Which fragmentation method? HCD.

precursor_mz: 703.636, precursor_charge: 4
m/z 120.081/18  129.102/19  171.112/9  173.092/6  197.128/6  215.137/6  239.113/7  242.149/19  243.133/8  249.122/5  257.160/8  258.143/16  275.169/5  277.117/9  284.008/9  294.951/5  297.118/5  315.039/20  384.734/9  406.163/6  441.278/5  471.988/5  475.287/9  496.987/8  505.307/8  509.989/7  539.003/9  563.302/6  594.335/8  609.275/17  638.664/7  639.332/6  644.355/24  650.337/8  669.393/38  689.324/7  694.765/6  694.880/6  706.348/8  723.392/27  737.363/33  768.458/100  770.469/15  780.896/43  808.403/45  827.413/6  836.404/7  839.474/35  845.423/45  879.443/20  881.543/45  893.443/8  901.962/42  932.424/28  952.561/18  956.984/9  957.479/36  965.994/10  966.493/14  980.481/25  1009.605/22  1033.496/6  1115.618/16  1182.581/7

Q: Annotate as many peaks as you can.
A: {"y2 +QK": 275.169, "y4 +TV": 475.287, "y7 +HQV": 839.474, "y8 +I": 952.561, "y9 +Y": 1115.618, "y11²⁺ +TA": 644.355, "y12²⁺ +T": 694.880, "y13²⁺ +G": 723.392, "y14²⁺ +D": 780.896, "y15²⁺ +E": 845.423, "y16²⁺ +L": 901.962, "y17²⁺ +Q": 965.994, "b6": 669.393, "b7 +V": 768.458, "b7²⁺": 384.734, "b8 +I": 881.543, "b8²⁺": 441.278, "b9 +Q": 1009.605, "b9²⁺": 505.307, "y1-H2O": 129.102, "y2-H2O": 257.160, "y2-NH3": 258.143, "y16-NH3²⁺": 893.443, "y17-H2O²⁺": 956.984, "y17-NH3²⁺": 957.479, "int. TA": 173.092, "int. LE-CO": 215.137, "int. IQ": 242.149, "int. LE": 243.133, "y17²⁺+i": 966.493}

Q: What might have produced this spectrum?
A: {"KLLEGQVIQLEDGTTAYIHQVTVQK": 0.99}

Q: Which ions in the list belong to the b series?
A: b6, b7, b8 and b9.

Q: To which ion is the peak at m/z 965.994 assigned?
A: The peak at m/z 965.994 is the ion y17²⁺, which here means the last 17 residues (QLEDGTTAYIHQVTVQK), charge 2+.

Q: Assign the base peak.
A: Ion b7 is the peak at m/z 768.458: the first 7 residues (KLLEGQV), charge 1+.

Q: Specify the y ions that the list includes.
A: y2, y4, y7, y8, y9, y11, y12, y13, y14, y15, y16 and y17.